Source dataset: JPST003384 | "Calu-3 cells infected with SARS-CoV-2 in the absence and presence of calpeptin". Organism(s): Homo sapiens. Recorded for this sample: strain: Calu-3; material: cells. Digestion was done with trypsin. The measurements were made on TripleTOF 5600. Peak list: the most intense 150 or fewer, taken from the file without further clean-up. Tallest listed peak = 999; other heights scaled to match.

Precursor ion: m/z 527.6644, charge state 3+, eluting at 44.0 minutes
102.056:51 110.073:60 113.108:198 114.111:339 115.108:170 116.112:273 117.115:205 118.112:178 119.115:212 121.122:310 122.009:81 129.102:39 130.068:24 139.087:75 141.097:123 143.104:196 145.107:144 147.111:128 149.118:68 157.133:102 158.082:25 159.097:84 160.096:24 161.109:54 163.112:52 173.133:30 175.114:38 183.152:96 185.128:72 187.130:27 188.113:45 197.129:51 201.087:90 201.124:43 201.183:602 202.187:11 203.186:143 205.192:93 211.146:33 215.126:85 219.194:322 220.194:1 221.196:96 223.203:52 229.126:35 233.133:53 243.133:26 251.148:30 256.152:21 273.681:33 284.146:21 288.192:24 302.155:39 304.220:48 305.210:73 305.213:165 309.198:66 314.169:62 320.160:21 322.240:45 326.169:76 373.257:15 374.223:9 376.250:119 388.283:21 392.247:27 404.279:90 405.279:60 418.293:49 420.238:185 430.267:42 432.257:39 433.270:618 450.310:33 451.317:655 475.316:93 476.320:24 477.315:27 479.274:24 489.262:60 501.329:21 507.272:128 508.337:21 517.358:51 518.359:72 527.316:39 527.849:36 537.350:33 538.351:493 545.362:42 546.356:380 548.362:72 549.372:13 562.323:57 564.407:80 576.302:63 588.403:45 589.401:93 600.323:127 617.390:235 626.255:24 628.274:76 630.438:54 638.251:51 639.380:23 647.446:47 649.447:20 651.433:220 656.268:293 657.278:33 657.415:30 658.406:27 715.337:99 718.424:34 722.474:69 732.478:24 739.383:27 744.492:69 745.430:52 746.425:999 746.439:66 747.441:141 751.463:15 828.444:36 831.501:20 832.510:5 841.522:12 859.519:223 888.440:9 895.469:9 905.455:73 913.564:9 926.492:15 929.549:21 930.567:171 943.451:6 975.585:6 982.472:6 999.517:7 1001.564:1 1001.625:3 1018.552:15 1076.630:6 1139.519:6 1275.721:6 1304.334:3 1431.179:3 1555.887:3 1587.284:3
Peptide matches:
#1 [+304.2054]-QLAELAISK[+304.2054]: 0.99
Molecular formula: C57[13C]14H125N17[15N]2O20
Explained intensity: 41%
Bond coverage: 8 of 8
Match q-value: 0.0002
From protein: Coatomer subunit beta' (COPB2, P35606)
Residues: 672-680
Taxon: Homo sapiens
Measured neutral mass: 1579.971 Da
Residues whose order the peaks leave open: none
Fragment assignments:
  451.317 y1 +K[+304.2054]
  538.351 y2 +S
  651.433 y3 +I
  722.474 y4 +A
  433.270 b1 +[+304.2054]-Q
  546.356 b2 +L
  617.390 b3 +A
  746.439 b4 +E
  859.519 b5 +L
  930.567 b6 +A
  518.359 a2
  589.401 a3
  314.169 internal LAE
  102.056 immonium E
  305.213 tag ion
  113.108 reporter
  114.111 reporter
  115.108 reporter
  116.112 reporter
  117.115 reporter
  118.112 reporter
  119.115 reporter
  121.122 reporter